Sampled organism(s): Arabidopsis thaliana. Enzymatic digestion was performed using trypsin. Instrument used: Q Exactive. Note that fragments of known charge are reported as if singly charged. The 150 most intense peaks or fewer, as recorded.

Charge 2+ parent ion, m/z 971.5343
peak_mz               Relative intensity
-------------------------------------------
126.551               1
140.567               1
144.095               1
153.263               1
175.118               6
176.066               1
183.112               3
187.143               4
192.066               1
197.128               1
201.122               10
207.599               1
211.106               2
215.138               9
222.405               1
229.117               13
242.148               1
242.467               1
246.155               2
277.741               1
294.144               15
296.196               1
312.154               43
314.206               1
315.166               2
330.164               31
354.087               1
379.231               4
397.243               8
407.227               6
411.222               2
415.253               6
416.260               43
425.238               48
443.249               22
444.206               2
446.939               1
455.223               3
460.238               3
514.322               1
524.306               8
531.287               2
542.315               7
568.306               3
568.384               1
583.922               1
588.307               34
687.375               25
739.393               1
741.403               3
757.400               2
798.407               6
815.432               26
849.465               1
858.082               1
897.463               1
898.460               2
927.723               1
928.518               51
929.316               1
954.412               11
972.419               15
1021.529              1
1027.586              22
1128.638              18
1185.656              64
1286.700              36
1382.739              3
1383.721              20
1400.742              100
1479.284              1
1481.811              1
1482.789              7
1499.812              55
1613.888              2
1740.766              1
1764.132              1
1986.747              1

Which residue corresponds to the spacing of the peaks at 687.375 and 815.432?
Subtraction gives 128.057, which matches the residue mass of glutamine (Q) (128.059).

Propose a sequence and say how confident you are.
EVTIVNTGTVLQVGDGIAR, probability 99%

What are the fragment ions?
y1 175.118, int TI-CO 187.143, int TI-H2O 197.128, a2 201.122, b2-H2O 211.106, int TI 215.138, b2 229.117, int LQ 242.148, y2 246.155, int VTI-H2O 296.196, b3-H2O 312.154, int VTI 314.206, int VNT 315.166, b3 330.164, a4 415.253, y4 416.260, b4-H2O 425.238, b4 443.249, a5 514.322, b5-H2O 524.306, y5 531.287, b5 542.315, y6 588.307, y7 687.375, b7-H2O 739.393, y15-H2O++ 741.403, b7 757.400, y8-NH3 798.407, y8 815.432, b9-H2O 897.463, y9 928.518, y10 1027.586, y11 1128.638, y12 1185.656, y13 1286.700, y14-H2O 1382.739, y14-NH3 1383.721, y14 1400.742, y15-H2O 1481.811, y15-NH3 1482.789, y15 1499.812

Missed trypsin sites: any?
None present.

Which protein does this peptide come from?
ATP synthase subunit alpha, chloroplastic (atpA, P56757), residues 23 to 41.

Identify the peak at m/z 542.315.
m/z: 542.315 | Ion: b5 | Description: the first 5 residues (EVTIV), charge 1+